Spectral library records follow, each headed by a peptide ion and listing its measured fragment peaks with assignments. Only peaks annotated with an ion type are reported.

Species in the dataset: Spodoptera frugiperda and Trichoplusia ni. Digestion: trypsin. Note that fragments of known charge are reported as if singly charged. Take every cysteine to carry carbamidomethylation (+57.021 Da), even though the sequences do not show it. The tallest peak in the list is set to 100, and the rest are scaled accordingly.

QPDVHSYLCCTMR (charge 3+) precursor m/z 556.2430
110.072	97	Imm-H
133.043	48	Imm-C(cam)
136.076	100	Imm-Y
175.119	58	y1
209.092	17	b2-NH3
226.119	14	b2
306.159	14	y2
323.135	20	b3-H2O
407.207	32	y3
422.202	25	b4-H2O
559.263	44	b5-H2O
560.247	31	b5-NH3
567.237	64	y4
646.295	35	b6-H2O
647.274	26	b6-NH3
727.267	99	y5
809.355	13	b7-H2O
810.341	20	b7-NH3
840.350	37	y6
1090.446	18	y8
Conf.: 99%